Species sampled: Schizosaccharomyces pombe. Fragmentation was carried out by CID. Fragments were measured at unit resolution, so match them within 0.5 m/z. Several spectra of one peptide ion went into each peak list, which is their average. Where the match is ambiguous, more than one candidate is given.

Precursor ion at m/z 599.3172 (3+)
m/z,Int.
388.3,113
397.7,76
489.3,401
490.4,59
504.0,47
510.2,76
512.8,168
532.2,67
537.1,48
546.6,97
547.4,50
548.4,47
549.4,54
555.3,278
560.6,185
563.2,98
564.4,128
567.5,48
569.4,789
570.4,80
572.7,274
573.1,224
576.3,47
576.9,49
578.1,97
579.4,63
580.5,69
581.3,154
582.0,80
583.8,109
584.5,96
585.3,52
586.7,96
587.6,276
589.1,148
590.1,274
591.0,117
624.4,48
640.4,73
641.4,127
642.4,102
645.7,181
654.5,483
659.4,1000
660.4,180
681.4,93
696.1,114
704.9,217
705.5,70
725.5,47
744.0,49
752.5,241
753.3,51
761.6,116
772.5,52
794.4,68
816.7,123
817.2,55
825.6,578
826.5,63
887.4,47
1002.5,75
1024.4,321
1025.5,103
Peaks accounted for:
m/z 388.3: y3
m/z 397.7: b7^2
m/z 489.3: y4
m/z 490.4: y4 M+1
m/z 510.2: b4
m/z 512.8: b9^2
m/z 569.4: b10^2
m/z 586.7: y11^2
m/z 624.4: b5
m/z 641.4: y6-H2O
m/z 654.5: b12^2
m/z 659.4: y6
m/z 660.4: y6 M+1
m/z 681.4: b6
m/z 704.9: b13^2
m/z 752.5: b14-H2O^2
m/z 761.6: b14^2
m/z 772.5: y7
m/z 794.4: b7
m/z 825.6: b15^2
m/z 887.4: y8
m/z 1002.5: y9
m/z 1024.4: b9
m/z 1025.5: b9 M+1
Candidates, best first:
1) HC(cam)LVNGLDDIGLTLQK (firm, 99%)
Modifications: carbamidomethylation on C2
Molecular formula: C77H130N22O25S
Share of listed intensity explained: 56%
Source protein: 3-isopropylmalate dehydratase (leu2, O14289)
Residues: 701-716